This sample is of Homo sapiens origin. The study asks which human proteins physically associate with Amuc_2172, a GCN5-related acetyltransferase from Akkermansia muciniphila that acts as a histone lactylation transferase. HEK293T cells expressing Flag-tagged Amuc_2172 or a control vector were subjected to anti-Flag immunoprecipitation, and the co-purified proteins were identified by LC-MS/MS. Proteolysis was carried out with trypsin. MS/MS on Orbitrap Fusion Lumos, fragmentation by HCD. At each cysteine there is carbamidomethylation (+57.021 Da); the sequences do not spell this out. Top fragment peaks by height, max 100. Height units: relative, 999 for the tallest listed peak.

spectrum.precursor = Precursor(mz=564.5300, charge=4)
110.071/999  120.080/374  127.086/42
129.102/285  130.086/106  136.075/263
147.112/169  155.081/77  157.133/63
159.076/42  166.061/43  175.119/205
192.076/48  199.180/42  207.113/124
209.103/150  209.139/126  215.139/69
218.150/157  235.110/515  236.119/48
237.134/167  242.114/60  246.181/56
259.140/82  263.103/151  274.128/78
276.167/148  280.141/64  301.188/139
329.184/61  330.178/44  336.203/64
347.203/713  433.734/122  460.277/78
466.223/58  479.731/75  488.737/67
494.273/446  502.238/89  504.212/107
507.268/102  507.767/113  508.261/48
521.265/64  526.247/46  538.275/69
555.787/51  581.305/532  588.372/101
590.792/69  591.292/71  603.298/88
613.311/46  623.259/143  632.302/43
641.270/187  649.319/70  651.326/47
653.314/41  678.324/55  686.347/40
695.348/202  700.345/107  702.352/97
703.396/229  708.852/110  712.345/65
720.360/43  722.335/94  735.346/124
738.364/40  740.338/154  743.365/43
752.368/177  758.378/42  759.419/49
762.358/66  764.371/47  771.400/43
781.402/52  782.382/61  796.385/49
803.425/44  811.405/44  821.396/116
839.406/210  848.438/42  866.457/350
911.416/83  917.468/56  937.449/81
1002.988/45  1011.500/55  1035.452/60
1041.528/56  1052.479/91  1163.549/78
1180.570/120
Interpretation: HPGSFDVVHVKDANGNSFATR 99%
PTMs: none
Chemical formula: C98H147N31O31
Theoretical neutral mass: 2254.0879 Da
Neutral mass: 2254.091 Da
Stretches of unproven order: H1-F5, A13-N14
Ion assignments: 110.071 -> H immonium, 120.080 -> F immonium, 127.086 -> int(PG-CO), 155.081 -> int(PG), 175.119 -> y1, 209.139 -> int(VH-CO), 237.134 -> int(VH), 242.114 -> int(PGS), 259.140 -> y2-NH3, 263.103 -> int(FD), 274.128 -> b3-H2O, 276.167 -> y2, 330.178 -> y3-NH3, 336.203 -> int(VVH), 347.203 -> y3, 479.731 -> b9-H2O^2, 488.737 -> b9^2, 494.273 -> y4, 504.212 -> int(PGSFD), 526.247 -> b5, 538.275 -> b10^2, 581.305 -> y5, 590.792 -> y11^2, 591.292 -> y11^2 isotope, 623.259 -> b6-H2O, 641.270 -> b6, 678.324 -> y6-NH3, 686.347 -> b13-H2O^2, 695.348 -> y6, 700.345 -> y13-NH3^2, 708.852 -> y13^2, 712.345 -> a7, 735.346 -> y7-NH3, 740.338 -> b7, 743.365 -> b14-H2O^2, 752.368 -> y7, 811.405 -> a8, 821.396 -> b8-H2O, 839.406 -> b8, 937.449 -> y9, 1035.452 -> y10-NH3, 1052.479 -> y10, 1163.549 -> y11-NH3, 1180.570 -> y11